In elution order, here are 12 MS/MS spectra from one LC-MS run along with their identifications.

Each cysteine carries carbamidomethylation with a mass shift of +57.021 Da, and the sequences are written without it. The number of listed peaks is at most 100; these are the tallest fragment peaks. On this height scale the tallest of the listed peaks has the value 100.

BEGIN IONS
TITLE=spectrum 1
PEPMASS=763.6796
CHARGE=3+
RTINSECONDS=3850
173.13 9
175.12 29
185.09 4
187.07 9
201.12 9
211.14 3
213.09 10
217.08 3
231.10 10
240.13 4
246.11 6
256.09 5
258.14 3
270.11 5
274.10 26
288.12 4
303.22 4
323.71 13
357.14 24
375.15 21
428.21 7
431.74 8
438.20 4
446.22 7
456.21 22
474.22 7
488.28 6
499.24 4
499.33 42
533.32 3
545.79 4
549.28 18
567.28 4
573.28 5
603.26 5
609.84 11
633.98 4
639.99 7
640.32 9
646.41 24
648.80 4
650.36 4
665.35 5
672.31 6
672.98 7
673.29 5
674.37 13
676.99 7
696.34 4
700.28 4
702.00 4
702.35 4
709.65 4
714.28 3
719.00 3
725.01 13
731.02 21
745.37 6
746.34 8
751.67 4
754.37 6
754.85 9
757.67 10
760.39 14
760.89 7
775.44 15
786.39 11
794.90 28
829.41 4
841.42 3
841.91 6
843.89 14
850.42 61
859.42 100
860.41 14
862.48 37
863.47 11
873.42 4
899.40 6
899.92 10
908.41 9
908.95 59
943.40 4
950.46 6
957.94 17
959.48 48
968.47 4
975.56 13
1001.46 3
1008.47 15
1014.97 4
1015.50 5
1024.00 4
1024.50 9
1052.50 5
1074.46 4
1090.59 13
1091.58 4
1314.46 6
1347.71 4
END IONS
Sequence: SGETVES(+79.97)GDEKDLSEFPVKR (0.99)
Fragment assignments:
| m/z | ion |
|---|---|
| 175.12 | y1+ |
| 303.22 | y2+ |
| 499.33 | y4+ |
| 646.41 | y5+ |
| 323.71 | y5++ |
| 775.44 | y6+ |
| 862.48 | y7+ |
| 431.74 | y7++ |
| 975.56 | y8+ |
| 488.28 | y8++ |
| 1090.59 | y9+ |
| 545.79 | y9++ |
| 609.84 | y10++ |
| 1347.71 | y11+ |
| 674.37 | y11++ |
| 760.39 | y13++ |
| 843.89 | y14++ |
| 908.41 | y15++ |
| 957.94 | y16++ |
| 1008.47 | y17++ |
| 274.10 | b3+ |
| 375.15 | b4+ |
| 474.22 | b5+ |
| 603.26 | b6+ |
| 1314.46 | b12+ |
| 714.28 | b13++ |
| 665.35 | y11-H2O++ |
| 794.90 | y14-H3PO4++ |
| 859.42 | y15-H3PO4++ |
| 899.40 | y15-H2O++ |
| 908.95 | y16-H3PO4++ |
| 959.48 | y17-H3PO4++ |
| 1024.00 | y18-H3PO4++ |
| 1052.50 | y19-H3PO4++ |
| 256.09 | b3-H2O+ |
| 357.14 | b4-H2O+ |
| 456.21 | b5-H2O+ |
| 246.11 | a3+ |
| 446.22 | a5+ |
| 731.02 | precursor-H3PO4+++ |
| 757.67 | precursor-H2O+++ |
| 173.13 | int TV-CO |
| 187.07 | int GE |
| 201.12 | int TV |
| 213.09 | int ET-H2O |
| 217.08 | int SE |
| 231.10 | int ET |
| 240.13 | int EK-H2O |
| 258.14 | int EK |
| 270.11 | int GET-H2O |
| 288.12 | int GET |
| 1024.50 | y18-H3PO4++ M+1 |

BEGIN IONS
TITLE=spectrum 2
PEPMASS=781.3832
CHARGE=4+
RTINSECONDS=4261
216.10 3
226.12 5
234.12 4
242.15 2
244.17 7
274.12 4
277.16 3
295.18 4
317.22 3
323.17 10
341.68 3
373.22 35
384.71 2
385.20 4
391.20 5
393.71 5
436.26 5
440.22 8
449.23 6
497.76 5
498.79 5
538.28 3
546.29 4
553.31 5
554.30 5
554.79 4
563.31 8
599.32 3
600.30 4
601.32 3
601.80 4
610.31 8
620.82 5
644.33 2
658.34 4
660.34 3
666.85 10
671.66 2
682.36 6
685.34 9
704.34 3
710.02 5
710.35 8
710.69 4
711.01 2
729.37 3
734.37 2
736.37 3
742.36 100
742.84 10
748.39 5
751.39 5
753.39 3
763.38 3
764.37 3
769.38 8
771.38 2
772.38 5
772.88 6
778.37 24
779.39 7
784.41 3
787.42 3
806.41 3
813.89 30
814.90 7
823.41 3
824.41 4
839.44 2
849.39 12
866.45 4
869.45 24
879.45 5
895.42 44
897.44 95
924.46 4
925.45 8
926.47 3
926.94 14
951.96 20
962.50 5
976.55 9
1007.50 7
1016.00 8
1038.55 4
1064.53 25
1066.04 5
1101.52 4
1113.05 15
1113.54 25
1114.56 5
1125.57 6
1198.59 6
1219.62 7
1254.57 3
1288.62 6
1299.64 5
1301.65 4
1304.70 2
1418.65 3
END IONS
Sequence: IRGPEESQPPQLYAADEDELPAARDPTR at M+1 (0.99)
Fragment assignments:
| m/z | ion |
|---|---|
| 373.22 | y3+ |
| 393.71 | y7++ |
| 498.79 | y9++ |
| 563.31 | y10++ |
| 620.82 | y11++ |
| 685.34 | y12++ |
| 742.84 | y13++ |
| 778.37 | y14++ |
| 813.89 | y15++ |
| 895.42 | y16++ |
| 951.96 | y17++ |
| 1016.00 | y18++ |
| 1064.53 | y19++ |
| 710.02 | y19+++ |
| 1113.05 | y20++ |
| 742.36 | y20+++ |
| 553.31 | b5+ |
| 277.16 | b5++ |
| 682.36 | b6+ |
| 341.68 | b6++ |
| 769.38 | b7+ |
| 385.20 | b7++ |
| 897.44 | b8+ |
| 449.23 | b8++ |
| 497.76 | b9++ |
| 546.29 | b10++ |
| 1219.62 | b11+ |
| 610.31 | b11++ |
| 666.85 | b12++ |
| 748.39 | b13++ |
| 384.71 | y7-H2O++ |
| 866.45 | y8-NH3+ |
| 554.30 | y10-H2O++ |
| 554.79 | y10-NH3++ |
| 1007.50 | y18-NH3++ |
| 879.45 | b8-H2O+ |
| 440.22 | b8-H2O++ |
| 601.80 | b11-NH3++ |
| 658.34 | b12-NH3++ |
| 869.45 | a8+ |
| 216.10 | int SQ |
| 226.12 | int QP |
| 242.15 | int QL |
| 323.17 | int QPP |
| 436.26 | int PPQL |
| 599.32 | int PPQLY |

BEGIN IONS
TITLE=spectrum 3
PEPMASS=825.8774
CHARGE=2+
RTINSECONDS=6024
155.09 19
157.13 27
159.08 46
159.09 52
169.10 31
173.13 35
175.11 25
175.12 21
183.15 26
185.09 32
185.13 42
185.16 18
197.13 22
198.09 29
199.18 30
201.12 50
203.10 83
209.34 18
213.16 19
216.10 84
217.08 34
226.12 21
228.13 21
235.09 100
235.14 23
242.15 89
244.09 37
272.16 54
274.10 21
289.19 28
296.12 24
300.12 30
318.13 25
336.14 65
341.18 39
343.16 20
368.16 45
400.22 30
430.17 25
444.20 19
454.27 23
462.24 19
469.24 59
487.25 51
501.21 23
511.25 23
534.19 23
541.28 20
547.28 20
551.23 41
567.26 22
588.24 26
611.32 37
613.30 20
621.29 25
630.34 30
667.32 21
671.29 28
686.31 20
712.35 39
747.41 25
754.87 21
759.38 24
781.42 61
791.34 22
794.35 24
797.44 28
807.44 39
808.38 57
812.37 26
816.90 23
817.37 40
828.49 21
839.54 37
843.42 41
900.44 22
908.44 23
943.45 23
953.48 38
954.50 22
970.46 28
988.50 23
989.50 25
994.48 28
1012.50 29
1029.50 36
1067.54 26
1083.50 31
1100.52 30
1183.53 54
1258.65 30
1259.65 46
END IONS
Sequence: SALQSINEWASQTTD (0.99)
Fragment assignments:
| m/z | ion |
|---|---|
| 235.09 | y2+ |
| 336.14 | y3+ |
| 551.23 | y5+ |
| 159.08 | b2+ |
| 272.16 | b3+ |
| 400.22 | b4+ |
| 487.25 | b5+ |
| 843.42 | b8+ |
| 1029.50 | b9+ |
| 1100.52 | b10+ |
| 217.08 | y2-H2O+ |
| 318.13 | y3-H2O+ |
| 534.19 | y5-NH3+ |
| 791.34 | y7-NH3+ |
| 469.24 | b5-H2O+ |
| 1083.50 | b10-NH3+ |
| 817.37 | precursor-NH3++ |
| 430.17 | int NEW |
| 501.21 | int NEWA |
| 159.09 | immonium W |

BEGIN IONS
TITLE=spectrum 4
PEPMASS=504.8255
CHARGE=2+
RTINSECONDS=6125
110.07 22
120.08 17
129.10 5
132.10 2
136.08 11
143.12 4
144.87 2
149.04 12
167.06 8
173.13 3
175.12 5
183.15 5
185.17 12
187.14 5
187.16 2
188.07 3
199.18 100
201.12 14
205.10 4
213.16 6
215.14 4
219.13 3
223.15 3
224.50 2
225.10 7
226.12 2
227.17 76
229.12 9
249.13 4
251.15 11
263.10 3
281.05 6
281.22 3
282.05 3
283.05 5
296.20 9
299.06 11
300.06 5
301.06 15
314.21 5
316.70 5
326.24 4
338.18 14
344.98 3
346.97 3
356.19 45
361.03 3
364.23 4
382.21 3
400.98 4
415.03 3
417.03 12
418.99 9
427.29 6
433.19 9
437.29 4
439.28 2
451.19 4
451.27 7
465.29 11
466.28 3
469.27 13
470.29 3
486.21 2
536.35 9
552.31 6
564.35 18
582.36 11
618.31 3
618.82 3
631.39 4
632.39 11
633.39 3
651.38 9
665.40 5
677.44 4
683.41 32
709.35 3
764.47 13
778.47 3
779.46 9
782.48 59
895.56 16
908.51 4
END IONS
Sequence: ILVTLLHSL (0.99)
Fragment assignments:
| m/z | ion |
|---|---|
| 132.10 | y1+ |
| 219.13 | y2+ |
| 356.19 | y3+ |
| 469.27 | y4+ |
| 582.36 | y5+ |
| 683.41 | y6+ |
| 782.48 | y7+ |
| 895.56 | y8+ |
| 227.17 | b2+ |
| 326.24 | b3+ |
| 427.29 | b4+ |
| 439.28 | b8++ |
| 201.12 | y2-H2O+ |
| 338.18 | y3-H2O+ |
| 451.27 | y4-H2O+ |
| 564.35 | y5-H2O+ |
| 665.40 | y6-H2O+ |
| 764.47 | y7-H2O+ |
| 199.18 | a2+ |
| 185.17 | int LV-CO |
| 187.14 | int TL-CO |
| 213.16 | int LV |
| 215.14 | int TL |
| 223.15 | int LH-CO |
| 225.10 | int HS |
| 251.15 | int LH |
| 296.20 | int LVT-H2O |
| 314.21 | int LVT |
| 364.23 | int LLH |
| 110.07 | immonium H |

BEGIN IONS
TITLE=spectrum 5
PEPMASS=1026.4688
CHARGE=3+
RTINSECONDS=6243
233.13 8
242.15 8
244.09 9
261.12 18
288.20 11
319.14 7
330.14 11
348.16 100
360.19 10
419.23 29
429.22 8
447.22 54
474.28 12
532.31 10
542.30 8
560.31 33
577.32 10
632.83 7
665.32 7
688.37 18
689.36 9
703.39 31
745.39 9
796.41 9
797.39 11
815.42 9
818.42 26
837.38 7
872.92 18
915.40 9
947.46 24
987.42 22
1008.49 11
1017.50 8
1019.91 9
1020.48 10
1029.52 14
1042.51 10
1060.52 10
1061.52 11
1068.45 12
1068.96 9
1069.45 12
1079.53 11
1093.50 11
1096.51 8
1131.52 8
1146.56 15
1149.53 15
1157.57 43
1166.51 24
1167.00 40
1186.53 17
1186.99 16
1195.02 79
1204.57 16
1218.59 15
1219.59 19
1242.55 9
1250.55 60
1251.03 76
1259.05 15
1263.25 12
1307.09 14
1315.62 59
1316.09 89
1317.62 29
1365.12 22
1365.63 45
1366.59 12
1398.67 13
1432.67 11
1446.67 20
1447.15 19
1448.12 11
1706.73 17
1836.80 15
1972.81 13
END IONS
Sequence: SPYVLQGPVYHENCDCPLEDSAAWLR at M+1 (0.99)
Fragment assignments:
| m/z | ion |
|---|---|
| 288.20 | y2+ |
| 474.28 | y3+ |
| 703.39 | y6+ |
| 818.42 | y7+ |
| 947.46 | y8+ |
| 1060.52 | y9+ |
| 1157.57 | y10+ |
| 1317.62 | y11+ |
| 1432.67 | y12+ |
| 1706.73 | y14+ |
| 1972.81 | y16+ |
| 1068.45 | y17++ |
| 1166.51 | y19++ |
| 1195.02 | y20++ |
| 1259.05 | y21++ |
| 1315.62 | y22++ |
| 1365.12 | y23++ |
| 1446.67 | y24++ |
| 348.16 | b3+ |
| 447.22 | b4+ |
| 560.31 | b5+ |
| 688.37 | b6+ |
| 745.39 | b7+ |
| 1042.51 | y9-H2O+ |
| 1250.55 | y21-NH3++ |
| 1307.09 | y22-NH3++ |
| 330.14 | b3-H2O+ |
| 429.22 | b4-H2O+ |
| 542.30 | b5-H2O+ |
| 419.23 | a4+ |
| 1020.48 | precursor-NH3+++ |
| 233.13 | int PY-CO |
| 242.15 | int LQ |
| 244.09 | int EN |
| 261.12 | int PY |
| 360.19 | int PYV |
| 1061.52 | y9+ M+1 |
| 1167.00 | y19++ M+1 |
| 1365.63 | y23++ M+1 |

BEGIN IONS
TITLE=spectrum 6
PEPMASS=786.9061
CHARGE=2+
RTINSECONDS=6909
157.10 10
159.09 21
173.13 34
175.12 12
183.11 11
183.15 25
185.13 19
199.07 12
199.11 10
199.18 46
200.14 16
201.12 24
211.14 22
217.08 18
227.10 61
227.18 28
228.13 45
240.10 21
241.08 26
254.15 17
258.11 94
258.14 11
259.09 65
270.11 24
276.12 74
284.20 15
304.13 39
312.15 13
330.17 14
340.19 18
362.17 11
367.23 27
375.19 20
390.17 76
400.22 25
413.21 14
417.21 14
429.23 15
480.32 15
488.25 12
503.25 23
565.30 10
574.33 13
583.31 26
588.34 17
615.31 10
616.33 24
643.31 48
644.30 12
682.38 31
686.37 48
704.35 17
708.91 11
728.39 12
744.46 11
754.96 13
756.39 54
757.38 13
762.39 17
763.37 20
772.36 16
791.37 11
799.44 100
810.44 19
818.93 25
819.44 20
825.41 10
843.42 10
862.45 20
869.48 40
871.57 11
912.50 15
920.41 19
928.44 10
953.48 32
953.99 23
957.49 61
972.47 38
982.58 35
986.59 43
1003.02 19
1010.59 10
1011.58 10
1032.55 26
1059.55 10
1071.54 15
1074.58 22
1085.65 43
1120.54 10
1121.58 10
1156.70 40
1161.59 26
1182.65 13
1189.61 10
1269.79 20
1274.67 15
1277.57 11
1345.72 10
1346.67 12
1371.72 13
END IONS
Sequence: LLPEYPGVLSEVQE (0.99)
Fragment assignments:
| m/z | ion |
|---|---|
| 276.12 | y2+ |
| 375.19 | y3+ |
| 704.35 | y6+ |
| 957.49 | y9+ |
| 1120.54 | y10+ |
| 227.18 | b2+ |
| 616.33 | b5+ |
| 869.48 | b8+ |
| 258.11 | y2-H2O+ |
| 259.09 | y2-NH3+ |
| 199.18 | a2+ |
| 588.34 | a5+ |
| 254.15 | int PGV |
| 312.15 | int LSE-H2O |
| 330.17 | int LSE |
| 340.19 | int LPE |
| 367.23 | int PGVL |
| 390.17 | int PEY |
| 417.21 | int YPGV |
| 429.23 | int VLSE |
| 583.31 | int PGVLSE |
| 643.31 | int PEYPGV |

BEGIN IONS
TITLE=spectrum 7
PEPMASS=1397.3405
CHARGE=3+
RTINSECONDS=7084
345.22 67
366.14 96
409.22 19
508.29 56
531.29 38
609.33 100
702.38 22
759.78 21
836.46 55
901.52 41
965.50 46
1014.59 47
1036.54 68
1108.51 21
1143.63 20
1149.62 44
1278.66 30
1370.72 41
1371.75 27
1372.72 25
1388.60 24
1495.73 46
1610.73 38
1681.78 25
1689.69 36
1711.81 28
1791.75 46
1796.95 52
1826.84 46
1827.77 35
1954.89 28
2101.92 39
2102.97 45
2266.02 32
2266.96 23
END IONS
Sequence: KAPIQTYVLGANNPETVQYFQDTDGCELAENITYLGR at M+1 (0.95)
Fragment assignments:
| m/z | ion |
|---|---|
| 345.22 | y3+ |
| 508.29 | y4+ |
| 609.33 | y5+ |
| 836.46 | y7+ |
| 965.50 | y8+ |
| 1036.54 | y9+ |
| 1149.62 | y10+ |
| 1278.66 | y11+ |
| 1495.73 | y13+ |
| 1610.73 | y14+ |
| 1711.81 | y15+ |
| 1826.84 | y16+ |
| 1954.89 | y17+ |
| 2101.92 | y18+ |
| 901.52 | b8+ |
| 1014.59 | b9+ |
| 1370.72 | b13+ |
| 1796.95 | b17+ |
| 702.38 | int PIQTYV |

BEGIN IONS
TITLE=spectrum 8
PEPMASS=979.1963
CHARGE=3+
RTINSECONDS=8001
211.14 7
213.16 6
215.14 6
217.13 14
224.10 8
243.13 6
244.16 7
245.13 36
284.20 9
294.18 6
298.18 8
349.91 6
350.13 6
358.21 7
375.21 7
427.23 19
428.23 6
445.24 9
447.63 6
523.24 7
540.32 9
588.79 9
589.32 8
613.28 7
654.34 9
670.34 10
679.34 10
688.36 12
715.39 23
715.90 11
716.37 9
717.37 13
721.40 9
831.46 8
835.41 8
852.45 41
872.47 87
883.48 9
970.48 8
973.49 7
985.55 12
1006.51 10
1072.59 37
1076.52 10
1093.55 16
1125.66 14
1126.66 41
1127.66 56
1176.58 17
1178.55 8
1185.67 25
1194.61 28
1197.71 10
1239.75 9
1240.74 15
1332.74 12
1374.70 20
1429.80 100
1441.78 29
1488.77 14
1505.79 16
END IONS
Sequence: TPVPETNLPGSTPTIPFISLPLADESIK at M+1 (0.90)
Fragment assignments:
| m/z | ion |
|---|---|
| 872.47 | y8+ |
| 985.55 | y9+ |
| 1072.59 | y10+ |
| 1185.67 | y11+ |
| 1332.74 | y12+ |
| 1429.80 | y13+ |
| 298.18 | b3+ |
| 852.45 | b8+ |
| 1006.51 | b10+ |
| 1093.55 | b11+ |
| 1194.61 | b12+ |
| 1505.79 | b15+ |
| 428.23 | y8-NH3++ |
| 835.41 | b8-NH3+ |
| 1076.52 | b11-NH3+ |
| 1176.58 | b12-H2O+ |
| 1374.70 | b14-H2O+ |
| 1488.77 | b15-NH3+ |
| 211.14 | int LP |
| 215.14 | int TI |
| 217.13 | int PF-CO |
| 245.13 | int PF |
| 294.18 | int PVP |
| 358.21 | int IPF |
| 445.24 | int PFIS |
| 613.28 | int PLADES |

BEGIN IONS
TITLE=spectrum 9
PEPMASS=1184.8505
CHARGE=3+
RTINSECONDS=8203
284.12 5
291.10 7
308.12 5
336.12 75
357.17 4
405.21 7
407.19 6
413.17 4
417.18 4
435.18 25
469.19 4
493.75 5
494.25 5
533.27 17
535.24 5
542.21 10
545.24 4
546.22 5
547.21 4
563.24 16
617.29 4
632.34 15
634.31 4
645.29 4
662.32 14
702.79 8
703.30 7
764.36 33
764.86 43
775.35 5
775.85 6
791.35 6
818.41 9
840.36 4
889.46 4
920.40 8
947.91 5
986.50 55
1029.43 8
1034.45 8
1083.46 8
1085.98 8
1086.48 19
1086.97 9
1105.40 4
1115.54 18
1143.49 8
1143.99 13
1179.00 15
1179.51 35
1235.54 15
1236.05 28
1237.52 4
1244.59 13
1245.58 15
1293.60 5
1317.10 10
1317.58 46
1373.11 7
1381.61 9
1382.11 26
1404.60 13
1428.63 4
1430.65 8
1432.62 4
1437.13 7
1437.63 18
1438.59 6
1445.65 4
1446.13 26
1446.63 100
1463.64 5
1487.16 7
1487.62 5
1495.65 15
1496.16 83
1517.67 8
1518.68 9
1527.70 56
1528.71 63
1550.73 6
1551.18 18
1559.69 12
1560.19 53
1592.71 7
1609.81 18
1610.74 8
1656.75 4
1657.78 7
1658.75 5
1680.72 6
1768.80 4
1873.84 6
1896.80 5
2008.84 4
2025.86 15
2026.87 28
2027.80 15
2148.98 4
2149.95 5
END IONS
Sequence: DGYVQVEEYIADLYSEEPGEEEPAWVQTER, carrying a sodium ion in place of a proton (+21.982 Da) at an undetermined site (0.90)
Fragment assignments:
| m/z | ion |
|---|---|
| 405.21 | y3+ |
| 533.27 | y4+ |
| 632.34 | y5+ |
| 818.41 | y6+ |
| 889.46 | y7+ |
| 986.50 | y8+ |
| 493.75 | y8++ |
| 1115.54 | y9+ |
| 1244.59 | y10+ |
| 1430.65 | y12+ |
| 1527.70 | y13+ |
| 764.36 | y13++ |
| 1656.75 | y14+ |
| 2148.98 | y18+ |
| 1143.49 | y19++ |
| 1179.00 | y20++ |
| 1235.54 | y21++ |
| 1317.10 | y22++ |
| 1381.61 | y23++ |
| 1446.13 | y24++ |
| 1495.65 | y25++ |
| 1559.69 | y26++ |
| 336.12 | b3+ |
| 435.18 | b4+ |
| 563.24 | b5+ |
| 662.32 | b6+ |
| 791.35 | b7+ |
| 920.40 | b8+ |
| 1083.46 | b9+ |
| 1404.60 | b12+ |
| 1517.67 | b13+ |
| 1680.72 | b14+ |
| 1896.80 | b16+ |
| 2025.86 | b17+ |
| 1373.11 | y23-NH3++ |
| 1437.13 | y24-H2O++ |
| 1437.63 | y24-NH3++ |
| 1487.16 | y25-NH3++ |
| 1551.18 | y26-NH3++ |
| 417.18 | b4-H2O+ |
| 545.24 | b5-H2O+ |
| 546.22 | b5-NH3+ |
| 645.29 | b6-NH3+ |
| 1179.51 | b10-NH3+ |
| 2008.84 | b17-NH3+ |
| 308.12 | a3+ |
| 407.19 | a4+ |
| 284.12 | int EPG |
| 357.17 | int QVE |
| 413.17 | int EEPG |
| 542.21 | int PGEEE |
| 494.25 | y8++ M+1 |
| 764.86 | y13++ M+1 |
| 1143.99 | y19++ M+1 |
| 1245.58 | y10+ M+1 |
| 1382.11 | y23++ M+1 |
| 1518.68 | b13+ M+1 |
| 1528.71 | y13+ M+1 |
| 2026.87 | b17+ M+1 |

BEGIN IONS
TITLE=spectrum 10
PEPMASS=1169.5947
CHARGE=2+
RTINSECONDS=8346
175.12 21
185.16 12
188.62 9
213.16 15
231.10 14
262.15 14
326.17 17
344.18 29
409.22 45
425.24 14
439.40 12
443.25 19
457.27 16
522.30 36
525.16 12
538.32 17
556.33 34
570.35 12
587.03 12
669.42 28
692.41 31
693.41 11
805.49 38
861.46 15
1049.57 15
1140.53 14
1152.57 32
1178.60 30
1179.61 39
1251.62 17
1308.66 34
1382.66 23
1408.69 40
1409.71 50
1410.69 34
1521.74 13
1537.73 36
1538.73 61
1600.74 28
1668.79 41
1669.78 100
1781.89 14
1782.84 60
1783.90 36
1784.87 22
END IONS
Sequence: VLTELLMETEEEDLGLIFSR at M+1 (0.99)
Fragment assignments:
| m/z | ion |
|---|---|
| 175.12 | y1+ |
| 262.15 | y2+ |
| 409.22 | y3+ |
| 522.30 | y4+ |
| 692.41 | y6+ |
| 805.49 | y7+ |
| 1049.57 | y9+ |
| 1178.60 | y10+ |
| 1408.69 | y12+ |
| 1537.73 | y13+ |
| 1668.79 | y14+ |
| 1781.89 | y15+ |
| 213.16 | b2+ |
| 443.25 | b4+ |
| 556.33 | b5+ |
| 669.42 | b6+ |
| 425.24 | b4-H2O+ |
| 538.32 | b5-H2O+ |
| 185.16 | a2+ |
| 231.10 | int TE |
| 326.17 | int LTE-H2O |
| 344.18 | int LTE |
| 457.27 | int LTEL |
| 1538.73 | y13+ M+1 |

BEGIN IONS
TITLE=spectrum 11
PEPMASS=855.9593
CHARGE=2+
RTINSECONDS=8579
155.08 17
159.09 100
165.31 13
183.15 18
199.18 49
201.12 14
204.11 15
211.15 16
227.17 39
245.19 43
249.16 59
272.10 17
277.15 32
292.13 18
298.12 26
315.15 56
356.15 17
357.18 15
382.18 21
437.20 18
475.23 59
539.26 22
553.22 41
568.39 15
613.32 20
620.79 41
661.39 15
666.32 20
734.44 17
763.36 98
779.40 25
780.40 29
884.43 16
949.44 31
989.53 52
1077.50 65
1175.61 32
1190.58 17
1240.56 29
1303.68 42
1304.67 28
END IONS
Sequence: LLPPEDNPLWQYLL (0.85)
Fragment assignments:
| m/z | ion |
|---|---|
| 245.19 | y2+ |
| 227.17 | b2+ |
| 779.40 | b7+ |
| 989.53 | b9+ |
| 1175.61 | b10+ |
| 1303.68 | b11+ |
| 199.18 | a2+ |
| 553.22 | int PPEDN |
| 159.09 | immonium W |

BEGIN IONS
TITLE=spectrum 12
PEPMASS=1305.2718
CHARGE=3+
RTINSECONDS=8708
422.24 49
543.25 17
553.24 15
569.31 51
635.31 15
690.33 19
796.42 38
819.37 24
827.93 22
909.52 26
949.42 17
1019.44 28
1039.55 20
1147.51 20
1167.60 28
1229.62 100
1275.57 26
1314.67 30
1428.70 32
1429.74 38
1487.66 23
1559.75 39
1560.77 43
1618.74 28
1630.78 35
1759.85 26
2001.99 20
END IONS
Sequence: FWNELEEAQQTELYMELQAMNFEELNLFFQK at M+1 (0.85); FWNELEEAQQTELYMELQ(+0.98)AMNFEELNLFFQK (0.10)
Fragment assignments (top candidate):
| m/z | ion |
|---|---|
| 422.24 | y3+ |
| 569.31 | y4+ |
| 796.42 | y6+ |
| 909.52 | y7+ |
| 1167.60 | y9+ |
| 1314.67 | y10+ |
| 1428.70 | y11+ |
| 1559.75 | y12+ |
| 1630.78 | y13+ |
| 690.33 | b5+ |
| 819.37 | b6+ |
| 1019.44 | b8+ |
| 1147.51 | b9+ |
| 1275.57 | b10+ |
| 1618.74 | b13+ |
| 1487.66 | b12-H2O+ |

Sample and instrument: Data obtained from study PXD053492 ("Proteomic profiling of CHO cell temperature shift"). The sample comes from Cricetulus griseus. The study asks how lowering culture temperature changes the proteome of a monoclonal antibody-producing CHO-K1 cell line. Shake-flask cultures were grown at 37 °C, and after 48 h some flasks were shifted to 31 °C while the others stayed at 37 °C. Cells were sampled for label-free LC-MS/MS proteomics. Recorded for this sample: strain: CHO-K1 (monoclonal antibody producing); material: cells; medium: SFM-II; treatment: 37 °C (no shift). For digestion, trypsin was used. Instrument: Orbitrap Eclipse; fragmentation: HCD.